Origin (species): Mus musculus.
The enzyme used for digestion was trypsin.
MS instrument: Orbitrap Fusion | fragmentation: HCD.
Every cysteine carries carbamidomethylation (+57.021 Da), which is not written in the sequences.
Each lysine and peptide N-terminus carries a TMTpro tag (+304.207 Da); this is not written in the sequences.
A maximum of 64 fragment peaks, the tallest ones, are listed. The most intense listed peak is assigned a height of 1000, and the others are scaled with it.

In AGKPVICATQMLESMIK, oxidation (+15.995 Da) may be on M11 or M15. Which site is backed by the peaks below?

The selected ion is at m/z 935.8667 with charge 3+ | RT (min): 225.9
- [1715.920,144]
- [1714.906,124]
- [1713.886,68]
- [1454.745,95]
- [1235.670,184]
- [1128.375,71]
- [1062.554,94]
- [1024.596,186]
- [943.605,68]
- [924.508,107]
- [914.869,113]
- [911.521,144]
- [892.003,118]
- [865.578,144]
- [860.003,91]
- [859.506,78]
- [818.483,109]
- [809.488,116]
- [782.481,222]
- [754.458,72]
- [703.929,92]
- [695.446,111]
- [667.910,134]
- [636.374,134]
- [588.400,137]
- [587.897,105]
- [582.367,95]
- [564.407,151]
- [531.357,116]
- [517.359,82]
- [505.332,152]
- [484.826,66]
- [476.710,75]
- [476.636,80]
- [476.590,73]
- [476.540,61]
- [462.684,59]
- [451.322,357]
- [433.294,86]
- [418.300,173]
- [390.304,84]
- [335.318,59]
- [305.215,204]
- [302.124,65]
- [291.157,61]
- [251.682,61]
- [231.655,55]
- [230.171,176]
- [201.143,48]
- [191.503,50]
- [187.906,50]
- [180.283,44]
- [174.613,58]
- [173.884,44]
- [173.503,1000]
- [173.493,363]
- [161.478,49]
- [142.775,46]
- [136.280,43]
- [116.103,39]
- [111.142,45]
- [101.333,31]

M11 is the site: AGKPVICATQM(+15.99)LESMIK. On the basis of y4 at 782.481, y5 at 911.521 and y6 at 1024.596, the site that fits is M11, not M15.

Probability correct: 99%
Explained peaks:
451.322 → y1
782.481 → y4
305.215 → intact tag
1024.596 → y6
564.407 → y2
865.578 → b3
911.521 → y5
588.400 → b6²⁺ isotope
667.910 → b7²⁺
531.357 → b5²⁺
695.446 → y3
587.897 → b6²⁺
1454.745 → y10-NH3
433.294 → b3²⁺
Likely interfering peptide: ISMPDVDLNMK (2+), giving b2 505.332, y2 582.367, b3 636.374, y4 809.488, b7 1062.554, y8 1235.670